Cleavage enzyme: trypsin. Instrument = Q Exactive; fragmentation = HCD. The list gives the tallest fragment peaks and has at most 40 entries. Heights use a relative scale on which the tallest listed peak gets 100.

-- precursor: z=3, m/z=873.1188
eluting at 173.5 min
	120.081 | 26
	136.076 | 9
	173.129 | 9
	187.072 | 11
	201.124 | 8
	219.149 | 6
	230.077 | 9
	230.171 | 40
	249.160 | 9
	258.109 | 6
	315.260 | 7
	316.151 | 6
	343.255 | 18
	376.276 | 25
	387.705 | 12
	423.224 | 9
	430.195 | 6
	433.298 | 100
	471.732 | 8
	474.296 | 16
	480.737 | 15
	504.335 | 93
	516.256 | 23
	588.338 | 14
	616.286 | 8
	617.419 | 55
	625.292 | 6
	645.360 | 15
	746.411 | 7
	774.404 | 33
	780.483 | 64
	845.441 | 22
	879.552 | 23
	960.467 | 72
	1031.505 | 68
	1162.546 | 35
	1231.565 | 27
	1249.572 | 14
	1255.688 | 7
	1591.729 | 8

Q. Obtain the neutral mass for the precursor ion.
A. Evaluating 3 × (m/z − 1.00728) gives 2616.335 Da.

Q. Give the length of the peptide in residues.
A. It has 21 residues.

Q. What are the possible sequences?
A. [TMT6plex]-IMNGEADAMSLDGGFVYIAGK[TMT6plex] (99%)

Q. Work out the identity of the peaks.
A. 433.298 y_2 | 504.335 y_3 | 960.467 b_7 | 1031.505 b_8 | 780.483 y_5 | 617.419 y_4 | 230.171 cleaved tag | 1162.546 b_9 | 774.404 b_5 | 1231.565 b_10-18 | 120.081 F immonium | 376.276 y_1 | 879.552 y_6 | 845.441 b_6 | 343.255 b_1 | 474.296 b_2 | 645.360 b_4 | 1249.572 b_10 | 588.338 b_3 | 187.072 internal-GE | 230.077 internal-DGG | 173.129 internal-SL-28 | 136.076 Y immonium | 201.124 internal-SL | 1591.729 b_14 | 746.411 a_5 | 315.260 a_1 | 1255.688 y_10 | 258.109 internal-GEA | 316.151 internal-SLD

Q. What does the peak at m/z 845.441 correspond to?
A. It is b_6 at m/z 845.441: the first 6 residues (IMNGEA), charge 1+.

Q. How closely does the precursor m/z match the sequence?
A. By calculation the m/z is 873.1184, which means an error of +0.5 ppm.